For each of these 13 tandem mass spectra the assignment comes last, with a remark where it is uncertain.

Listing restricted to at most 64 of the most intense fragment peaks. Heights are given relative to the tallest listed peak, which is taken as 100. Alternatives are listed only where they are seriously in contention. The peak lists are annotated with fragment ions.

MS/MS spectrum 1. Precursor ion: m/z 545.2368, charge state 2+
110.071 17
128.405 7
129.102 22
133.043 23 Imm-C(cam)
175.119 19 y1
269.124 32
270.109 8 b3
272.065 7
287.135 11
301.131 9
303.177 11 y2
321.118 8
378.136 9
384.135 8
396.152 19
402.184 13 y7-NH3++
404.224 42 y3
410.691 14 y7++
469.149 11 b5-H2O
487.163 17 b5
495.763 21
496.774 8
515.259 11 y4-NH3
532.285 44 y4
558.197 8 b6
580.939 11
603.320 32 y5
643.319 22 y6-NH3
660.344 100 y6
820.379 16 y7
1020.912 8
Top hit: [-18.0106]-EGTC[+57.0215]GAQTQR (prob. 40%) or another sequence or form (prob. 60%)

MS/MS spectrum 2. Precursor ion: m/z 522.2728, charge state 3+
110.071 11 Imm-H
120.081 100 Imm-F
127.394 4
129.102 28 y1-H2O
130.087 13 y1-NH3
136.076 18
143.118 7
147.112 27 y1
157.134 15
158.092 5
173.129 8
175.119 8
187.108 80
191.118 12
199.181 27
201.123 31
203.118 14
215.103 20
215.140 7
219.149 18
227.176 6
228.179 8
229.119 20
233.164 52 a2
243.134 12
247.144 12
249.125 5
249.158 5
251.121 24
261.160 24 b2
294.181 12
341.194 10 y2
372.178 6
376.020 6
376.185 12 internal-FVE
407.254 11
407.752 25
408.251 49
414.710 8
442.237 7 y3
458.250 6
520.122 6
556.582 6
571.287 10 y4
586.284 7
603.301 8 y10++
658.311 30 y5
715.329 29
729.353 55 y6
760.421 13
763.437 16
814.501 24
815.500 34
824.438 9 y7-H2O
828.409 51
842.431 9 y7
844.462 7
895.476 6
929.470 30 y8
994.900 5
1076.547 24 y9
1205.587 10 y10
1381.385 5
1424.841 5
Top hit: IFVEFSIASETH[+57.0215]K (prob. 90%)

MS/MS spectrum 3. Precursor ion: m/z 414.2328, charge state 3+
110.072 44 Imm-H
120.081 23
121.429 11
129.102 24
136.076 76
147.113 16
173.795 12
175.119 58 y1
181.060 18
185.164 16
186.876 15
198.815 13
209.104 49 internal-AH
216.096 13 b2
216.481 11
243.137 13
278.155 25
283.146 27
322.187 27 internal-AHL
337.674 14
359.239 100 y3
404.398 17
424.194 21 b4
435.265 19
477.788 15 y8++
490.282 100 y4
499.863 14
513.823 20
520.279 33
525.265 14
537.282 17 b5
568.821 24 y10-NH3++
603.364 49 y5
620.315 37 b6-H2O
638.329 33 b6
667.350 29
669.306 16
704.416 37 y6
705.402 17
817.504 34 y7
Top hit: SQAHLTLMALR (prob. 99%)

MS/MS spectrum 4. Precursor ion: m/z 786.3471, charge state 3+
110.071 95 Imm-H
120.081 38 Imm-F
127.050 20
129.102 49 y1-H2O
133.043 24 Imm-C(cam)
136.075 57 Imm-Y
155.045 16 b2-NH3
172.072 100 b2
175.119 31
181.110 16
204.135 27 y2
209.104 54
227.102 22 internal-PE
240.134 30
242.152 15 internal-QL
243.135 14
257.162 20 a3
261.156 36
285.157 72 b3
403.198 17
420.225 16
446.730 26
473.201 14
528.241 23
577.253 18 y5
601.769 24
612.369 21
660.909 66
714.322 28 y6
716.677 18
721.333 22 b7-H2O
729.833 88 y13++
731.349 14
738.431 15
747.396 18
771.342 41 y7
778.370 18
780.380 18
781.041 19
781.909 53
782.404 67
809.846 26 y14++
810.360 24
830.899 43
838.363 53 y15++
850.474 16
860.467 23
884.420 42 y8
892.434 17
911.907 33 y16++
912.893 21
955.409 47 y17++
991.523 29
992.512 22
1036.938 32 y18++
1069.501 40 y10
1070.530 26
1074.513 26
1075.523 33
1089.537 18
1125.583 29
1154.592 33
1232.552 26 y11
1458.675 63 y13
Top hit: GNLYSFGC[+57.0215]PEYGQLGHNSD[+57.0215]GK (prob. 40%) or GNLYSFGC[+57.0215]PEYGQLGH[+57.0215]NSDGK (prob. 15%) or GNLYSFGC[+57.0215]PEYGQLGHNSDGK[+57.0215] (prob. 15%) or another sequence or form (prob. 30%)
The site of the modification is ambiguous.

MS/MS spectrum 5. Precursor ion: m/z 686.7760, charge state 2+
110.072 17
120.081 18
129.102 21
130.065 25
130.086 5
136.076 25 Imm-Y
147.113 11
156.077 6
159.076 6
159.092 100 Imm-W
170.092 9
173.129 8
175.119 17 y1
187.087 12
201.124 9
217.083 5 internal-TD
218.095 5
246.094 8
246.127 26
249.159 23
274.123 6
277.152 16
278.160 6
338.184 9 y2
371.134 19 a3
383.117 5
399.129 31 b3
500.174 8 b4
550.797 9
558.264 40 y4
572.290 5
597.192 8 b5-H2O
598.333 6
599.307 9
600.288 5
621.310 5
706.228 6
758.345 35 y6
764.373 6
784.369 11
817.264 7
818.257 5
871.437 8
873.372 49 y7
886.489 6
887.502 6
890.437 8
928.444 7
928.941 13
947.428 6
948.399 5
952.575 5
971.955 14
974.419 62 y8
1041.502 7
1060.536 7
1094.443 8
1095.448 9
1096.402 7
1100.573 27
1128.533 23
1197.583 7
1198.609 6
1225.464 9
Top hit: DN[-17.0265]WTDAEGYYR (prob. 70%) or another sequence or form (prob. 30%)

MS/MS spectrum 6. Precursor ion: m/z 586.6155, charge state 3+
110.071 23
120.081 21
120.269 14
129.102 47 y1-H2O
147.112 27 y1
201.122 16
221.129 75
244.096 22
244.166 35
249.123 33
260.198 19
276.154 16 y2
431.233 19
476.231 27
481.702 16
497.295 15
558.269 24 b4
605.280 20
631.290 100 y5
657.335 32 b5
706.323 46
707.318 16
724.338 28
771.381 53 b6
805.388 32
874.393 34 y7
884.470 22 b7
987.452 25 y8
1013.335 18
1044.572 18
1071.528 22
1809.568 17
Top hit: KN[+0.9840]QWVNLNEPEEEK (prob. 85%) or KNQ[+0.9840]WVNLNEPEEEK (prob. 15%)
The site of the modification is ambiguous.

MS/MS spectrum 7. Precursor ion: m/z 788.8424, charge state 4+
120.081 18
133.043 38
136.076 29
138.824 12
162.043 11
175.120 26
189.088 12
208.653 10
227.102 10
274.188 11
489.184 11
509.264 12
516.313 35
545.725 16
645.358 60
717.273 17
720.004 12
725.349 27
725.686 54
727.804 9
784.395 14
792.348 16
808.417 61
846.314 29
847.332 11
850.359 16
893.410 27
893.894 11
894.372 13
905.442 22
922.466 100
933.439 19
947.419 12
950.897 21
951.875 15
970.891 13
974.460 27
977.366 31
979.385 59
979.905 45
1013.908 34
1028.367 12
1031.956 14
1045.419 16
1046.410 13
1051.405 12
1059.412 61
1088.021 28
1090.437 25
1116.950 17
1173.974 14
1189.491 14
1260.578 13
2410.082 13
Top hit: unknown

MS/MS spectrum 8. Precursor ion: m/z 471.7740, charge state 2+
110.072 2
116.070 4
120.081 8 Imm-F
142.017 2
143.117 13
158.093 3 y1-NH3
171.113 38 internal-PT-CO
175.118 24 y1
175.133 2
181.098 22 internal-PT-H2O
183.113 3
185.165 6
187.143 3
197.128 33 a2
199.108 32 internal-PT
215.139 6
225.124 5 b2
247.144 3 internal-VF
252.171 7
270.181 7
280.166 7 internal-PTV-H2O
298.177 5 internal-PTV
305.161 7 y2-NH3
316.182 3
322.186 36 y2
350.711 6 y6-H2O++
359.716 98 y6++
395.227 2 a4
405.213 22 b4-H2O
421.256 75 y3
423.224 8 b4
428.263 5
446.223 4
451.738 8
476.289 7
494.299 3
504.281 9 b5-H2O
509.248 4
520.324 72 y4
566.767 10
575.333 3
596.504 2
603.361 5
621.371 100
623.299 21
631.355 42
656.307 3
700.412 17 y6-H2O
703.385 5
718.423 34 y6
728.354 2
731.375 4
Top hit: [-18.0106]-ELPTVVFR (prob. 75%) or another sequence or form (prob. 25%)

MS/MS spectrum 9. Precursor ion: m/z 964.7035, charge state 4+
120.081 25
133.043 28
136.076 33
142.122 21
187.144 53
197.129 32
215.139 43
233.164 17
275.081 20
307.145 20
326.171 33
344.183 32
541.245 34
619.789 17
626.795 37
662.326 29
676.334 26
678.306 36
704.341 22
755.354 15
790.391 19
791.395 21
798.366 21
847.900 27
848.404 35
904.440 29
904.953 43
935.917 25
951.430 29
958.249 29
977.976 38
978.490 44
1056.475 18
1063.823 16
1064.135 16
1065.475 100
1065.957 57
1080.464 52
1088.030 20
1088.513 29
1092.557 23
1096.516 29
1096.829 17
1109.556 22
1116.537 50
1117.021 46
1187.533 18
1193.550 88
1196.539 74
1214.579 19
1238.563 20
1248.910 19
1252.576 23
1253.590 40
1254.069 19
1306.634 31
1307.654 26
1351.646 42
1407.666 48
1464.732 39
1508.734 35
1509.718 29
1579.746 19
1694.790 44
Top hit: none found

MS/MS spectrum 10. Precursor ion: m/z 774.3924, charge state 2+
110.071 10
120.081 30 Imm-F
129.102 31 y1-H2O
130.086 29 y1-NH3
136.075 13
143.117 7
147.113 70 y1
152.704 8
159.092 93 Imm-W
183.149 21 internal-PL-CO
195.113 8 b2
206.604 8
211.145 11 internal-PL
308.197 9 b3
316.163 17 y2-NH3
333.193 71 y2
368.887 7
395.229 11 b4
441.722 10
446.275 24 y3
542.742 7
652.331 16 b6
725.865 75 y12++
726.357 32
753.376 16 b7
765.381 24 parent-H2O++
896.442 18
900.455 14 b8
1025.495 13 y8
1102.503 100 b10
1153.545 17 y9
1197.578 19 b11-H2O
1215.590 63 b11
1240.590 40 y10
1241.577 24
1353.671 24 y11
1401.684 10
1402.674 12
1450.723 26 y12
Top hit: PPLSQETFSDLWK (prob. 99%)

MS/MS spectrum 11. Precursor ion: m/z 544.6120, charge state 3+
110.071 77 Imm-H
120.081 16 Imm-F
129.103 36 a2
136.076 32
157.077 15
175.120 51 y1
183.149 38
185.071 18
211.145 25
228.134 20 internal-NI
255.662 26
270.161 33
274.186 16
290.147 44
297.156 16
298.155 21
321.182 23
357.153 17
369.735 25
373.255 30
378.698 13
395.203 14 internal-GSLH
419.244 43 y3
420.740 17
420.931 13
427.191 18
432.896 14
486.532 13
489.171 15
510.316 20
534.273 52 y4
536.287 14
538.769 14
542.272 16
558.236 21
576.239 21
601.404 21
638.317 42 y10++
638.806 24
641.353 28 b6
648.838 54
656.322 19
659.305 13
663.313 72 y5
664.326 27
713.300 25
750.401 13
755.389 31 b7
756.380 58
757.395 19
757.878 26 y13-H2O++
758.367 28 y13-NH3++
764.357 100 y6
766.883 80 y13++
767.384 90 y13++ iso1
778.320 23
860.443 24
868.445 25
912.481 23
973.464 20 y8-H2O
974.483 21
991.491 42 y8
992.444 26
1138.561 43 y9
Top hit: VGSLHFNITEDMLR (prob. 99%)

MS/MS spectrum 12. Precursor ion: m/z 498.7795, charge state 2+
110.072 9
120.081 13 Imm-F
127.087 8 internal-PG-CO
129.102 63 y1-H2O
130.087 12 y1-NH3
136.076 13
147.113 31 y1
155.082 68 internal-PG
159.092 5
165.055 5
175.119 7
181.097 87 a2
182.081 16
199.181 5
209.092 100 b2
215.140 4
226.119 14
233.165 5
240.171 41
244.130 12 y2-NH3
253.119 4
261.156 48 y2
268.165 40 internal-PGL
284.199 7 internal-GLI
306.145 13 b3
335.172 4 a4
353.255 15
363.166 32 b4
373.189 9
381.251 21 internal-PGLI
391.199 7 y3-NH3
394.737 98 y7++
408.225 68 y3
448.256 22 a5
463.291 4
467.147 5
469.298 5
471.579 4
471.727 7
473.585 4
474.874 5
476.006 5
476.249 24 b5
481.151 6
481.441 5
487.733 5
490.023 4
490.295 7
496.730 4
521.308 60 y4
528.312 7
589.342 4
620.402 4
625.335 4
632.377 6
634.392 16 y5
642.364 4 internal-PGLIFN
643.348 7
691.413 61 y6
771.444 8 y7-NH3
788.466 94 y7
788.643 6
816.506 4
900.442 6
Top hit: [-18.0106]-EPPGLIFNK (prob. 75%) or another sequence or form (prob. 25%)

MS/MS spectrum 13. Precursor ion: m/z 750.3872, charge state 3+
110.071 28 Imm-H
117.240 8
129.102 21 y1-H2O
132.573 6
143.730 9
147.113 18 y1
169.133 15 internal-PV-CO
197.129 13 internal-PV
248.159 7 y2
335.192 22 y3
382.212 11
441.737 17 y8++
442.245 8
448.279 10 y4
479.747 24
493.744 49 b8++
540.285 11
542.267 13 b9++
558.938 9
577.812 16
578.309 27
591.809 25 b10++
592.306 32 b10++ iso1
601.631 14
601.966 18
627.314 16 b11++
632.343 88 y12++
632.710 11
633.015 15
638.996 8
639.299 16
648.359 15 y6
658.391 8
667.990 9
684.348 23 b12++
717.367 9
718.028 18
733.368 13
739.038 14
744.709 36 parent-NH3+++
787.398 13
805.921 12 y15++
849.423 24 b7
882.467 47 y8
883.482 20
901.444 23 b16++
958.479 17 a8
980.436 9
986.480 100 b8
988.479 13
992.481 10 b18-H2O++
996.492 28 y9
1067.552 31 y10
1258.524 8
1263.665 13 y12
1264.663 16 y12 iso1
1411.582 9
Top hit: [-18.0106]-EQDQRPLHPVANPHAEISTK (prob. 55%) or another sequence or form (prob. 45%)

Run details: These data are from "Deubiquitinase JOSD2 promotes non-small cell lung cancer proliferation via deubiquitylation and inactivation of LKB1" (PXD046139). Sampled organism(s): Homo sapiens. The study asks how the deubiquitinase JOSD2 promotes non-small cell lung cancer growth, and it identifies LKB1 as a substrate whose kinase activity JOSD2 suppresses. Recorded for this sample: material: cell lysate affinity pull-down. enzyme=trypsin. The measurements used Q Exactive Plus as the mass spectrometer and HCD for fragmentation.